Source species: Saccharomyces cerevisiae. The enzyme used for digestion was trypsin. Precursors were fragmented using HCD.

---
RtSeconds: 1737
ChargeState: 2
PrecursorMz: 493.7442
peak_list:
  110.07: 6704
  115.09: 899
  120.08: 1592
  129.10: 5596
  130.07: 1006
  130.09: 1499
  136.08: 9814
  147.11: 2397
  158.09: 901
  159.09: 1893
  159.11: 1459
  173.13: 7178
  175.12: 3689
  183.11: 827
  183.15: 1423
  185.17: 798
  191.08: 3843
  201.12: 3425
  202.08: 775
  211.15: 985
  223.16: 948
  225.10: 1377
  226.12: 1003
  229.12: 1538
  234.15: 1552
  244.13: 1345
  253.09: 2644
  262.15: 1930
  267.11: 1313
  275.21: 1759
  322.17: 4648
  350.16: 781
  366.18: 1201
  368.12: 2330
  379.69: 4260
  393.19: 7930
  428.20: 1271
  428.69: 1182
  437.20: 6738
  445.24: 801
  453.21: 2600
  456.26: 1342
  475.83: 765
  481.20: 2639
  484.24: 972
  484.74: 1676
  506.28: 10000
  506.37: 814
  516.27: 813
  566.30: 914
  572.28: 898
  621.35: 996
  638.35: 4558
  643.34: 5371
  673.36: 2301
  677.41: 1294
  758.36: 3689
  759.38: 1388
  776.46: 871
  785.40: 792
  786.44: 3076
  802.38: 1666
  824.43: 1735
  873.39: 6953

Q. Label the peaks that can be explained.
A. 110.07 imm(H) | 158.09 y1-NH3 | 175.12 y1 | 201.12 a2 | 225.10 internal-DH-CO | 229.12 b2 | 253.09 internal-DH | 262.15 y2 | 322.17 y5^2+ | 366.18 internal-DHI | 368.12 internal-DDH | 379.69 y6^2+ | 393.19 y3 | 428.20 y7-H2O^2+ | 437.20 y7^2+ | 453.21 a4 | 481.20 b4 | 484.74 p-H2O^2+ | 506.28 y4 | 643.34 y5 | 758.36 y6 | 873.39 y7

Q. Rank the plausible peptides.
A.
1) IDDHIMSR, 99%

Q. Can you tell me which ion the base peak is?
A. mz=506.28; ion=y4; description=the last 4 residues (IMSR), charge 1+

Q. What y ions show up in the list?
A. y1, y2, y3, y4, y5, y6 and y7.

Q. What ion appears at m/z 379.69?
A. The signal at m/z 379.69 corresponds to y6^2+, namely the last 6 residues (DHIMSR), charge 2+.

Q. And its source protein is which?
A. Large ribosomal subunit protein mL44 (MRPL3, P36516), residues 283 to 290.